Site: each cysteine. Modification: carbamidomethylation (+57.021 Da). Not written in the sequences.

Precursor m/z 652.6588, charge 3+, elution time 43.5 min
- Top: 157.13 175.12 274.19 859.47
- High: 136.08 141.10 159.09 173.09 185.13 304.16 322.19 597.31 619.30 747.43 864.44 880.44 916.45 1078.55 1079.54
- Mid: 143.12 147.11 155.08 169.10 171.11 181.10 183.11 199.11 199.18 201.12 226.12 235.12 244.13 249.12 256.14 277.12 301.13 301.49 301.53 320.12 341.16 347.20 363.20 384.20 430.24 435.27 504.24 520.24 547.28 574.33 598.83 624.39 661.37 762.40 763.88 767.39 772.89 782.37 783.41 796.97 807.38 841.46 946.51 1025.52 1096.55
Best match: APGWLTDHPTPWPHSTR (firm, 99%)
Formula: C90H126N26O24; Mass error: +5.5 ppm; Intensity explained: 24%; Backbone bonds with an ion: 8 of 16; Residues whose order the peaks leave open: A1-P2, L5-H8, P9-T10, P11-W12, P13-H14, S15-T16
Interpreted peaks:
y(1)	175.12
y(3)	363.20
y(5)	597.31
y(7)	880.44
y(9)	1078.55
y(13)++	772.89
b(2)	169.10
b(3)	226.12
y(13)-H2O++	763.88
a(2)	141.10
internal PGW	341.16
imm. W	159.09

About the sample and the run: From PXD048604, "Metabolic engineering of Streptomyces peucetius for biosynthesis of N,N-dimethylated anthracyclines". The sample material stems from Streptomyces peucetius subsp. caesius. Cleavage enzyme: trypsin. Data were collected with HCD fragmentation on Q Exactive HF.